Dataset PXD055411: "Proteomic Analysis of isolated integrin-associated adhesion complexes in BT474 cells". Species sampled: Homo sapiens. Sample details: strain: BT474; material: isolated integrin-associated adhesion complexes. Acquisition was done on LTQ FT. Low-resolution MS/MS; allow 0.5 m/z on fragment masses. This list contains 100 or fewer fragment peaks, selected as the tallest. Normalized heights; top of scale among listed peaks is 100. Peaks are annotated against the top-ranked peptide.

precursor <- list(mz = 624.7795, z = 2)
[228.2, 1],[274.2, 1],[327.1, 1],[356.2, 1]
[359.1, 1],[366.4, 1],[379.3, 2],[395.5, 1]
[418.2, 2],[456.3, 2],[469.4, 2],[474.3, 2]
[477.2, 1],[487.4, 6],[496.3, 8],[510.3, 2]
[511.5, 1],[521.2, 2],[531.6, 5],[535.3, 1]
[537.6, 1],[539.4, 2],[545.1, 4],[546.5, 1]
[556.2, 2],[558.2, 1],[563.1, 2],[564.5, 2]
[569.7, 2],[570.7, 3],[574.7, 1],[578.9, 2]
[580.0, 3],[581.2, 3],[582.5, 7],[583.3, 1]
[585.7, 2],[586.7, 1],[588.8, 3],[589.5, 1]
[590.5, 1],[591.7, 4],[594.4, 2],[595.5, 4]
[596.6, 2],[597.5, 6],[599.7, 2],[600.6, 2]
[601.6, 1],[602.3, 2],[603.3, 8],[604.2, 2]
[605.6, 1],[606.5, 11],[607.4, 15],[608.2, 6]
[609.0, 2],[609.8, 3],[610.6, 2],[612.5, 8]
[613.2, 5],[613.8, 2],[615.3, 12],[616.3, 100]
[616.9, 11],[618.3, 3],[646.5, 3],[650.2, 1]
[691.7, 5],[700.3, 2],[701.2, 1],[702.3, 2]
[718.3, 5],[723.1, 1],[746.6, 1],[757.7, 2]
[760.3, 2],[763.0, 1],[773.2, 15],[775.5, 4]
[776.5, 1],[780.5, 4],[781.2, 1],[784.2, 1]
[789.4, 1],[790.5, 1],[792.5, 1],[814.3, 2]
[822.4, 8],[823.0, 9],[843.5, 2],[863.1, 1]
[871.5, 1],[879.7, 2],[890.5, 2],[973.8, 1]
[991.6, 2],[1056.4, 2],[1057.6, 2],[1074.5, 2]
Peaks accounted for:
mz,ion
474.3,b4
496.3,y8^2+
531.6,y4
603.3,b5
604.2,b5 isotope
616.3,precursor-H2O^2+
646.5,y5
700.3,b6-H2O
718.3,b6
775.5,y6
776.5,y6 isotope
890.5,y7
991.6,y8
1057.6,b9-NH3
1074.5,b9
Best match: C[Carbamidomethyl]PTDEDLKDR
Conf.: confident
Lower-ranked matches: none in contention
Modified residues: carbamidomethylation on C1 | Calculated monoisotopic mass: 1247.5452 Da | Intensity explained: 37% | Source protein: Heterogeneous nuclear ribonucleoprotein U-like protein 1 (HNRNPUL1, Q9BUJ2) | Residues: 532-541 | Taxon: Homo sapiens | Measured neutral mass: 1247.544 Da | Residues the ladder does not order: C1-P2, L7-D9